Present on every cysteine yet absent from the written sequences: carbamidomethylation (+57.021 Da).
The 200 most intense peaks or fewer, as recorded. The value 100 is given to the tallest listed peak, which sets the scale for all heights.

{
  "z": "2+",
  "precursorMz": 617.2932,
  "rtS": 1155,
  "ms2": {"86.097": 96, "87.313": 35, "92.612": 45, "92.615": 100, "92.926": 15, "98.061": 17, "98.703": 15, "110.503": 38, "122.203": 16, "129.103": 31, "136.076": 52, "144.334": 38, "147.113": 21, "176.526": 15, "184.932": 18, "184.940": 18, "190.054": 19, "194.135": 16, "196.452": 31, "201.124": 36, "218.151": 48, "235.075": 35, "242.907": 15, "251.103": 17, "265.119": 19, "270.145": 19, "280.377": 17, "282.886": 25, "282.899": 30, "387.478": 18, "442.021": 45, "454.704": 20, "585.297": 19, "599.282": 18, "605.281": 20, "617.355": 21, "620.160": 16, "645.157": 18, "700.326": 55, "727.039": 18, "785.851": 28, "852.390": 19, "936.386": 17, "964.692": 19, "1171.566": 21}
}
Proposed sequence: LSSM(ox)VTEHDAK, probability 99%
PTMs: oxidation on M4; Formula: C50H84N14O20S; Matched intensity: 27%; Bond coverage: 5 of 10; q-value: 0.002; Protein: Tyrosine--tRNA ligase (YARS1, A0A671U9R7); Position in protein: 168-178; Protein's organism: Sparus aurata
Peak labels: 86.097 [imm. L/I]; 129.103 [y1-18]; 147.113 [y1]; 201.124 [b2]; 218.151 [y2]; 270.145 [b3-18]; 585.297 [prec-64^2]; 599.282 [y5]; 700.326 [y6]

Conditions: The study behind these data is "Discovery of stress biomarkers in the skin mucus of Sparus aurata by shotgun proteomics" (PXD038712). Sample source (organism): Sparus aurata. Skin mucus diluted, solubilised with DTT/EDTA buffer, cleaned up with a 2D clean-up kit, SP3 preparation, trypsin/LysC digestion; nanoLC C18 (50 cm) on Q Exactive, positive DDA top-10 HCD. Sample conditions: material: skin mucus; treatment: hypoxia. The peptides come from proteins digested with trypsin. Instrument for these spectra: Q Exactive.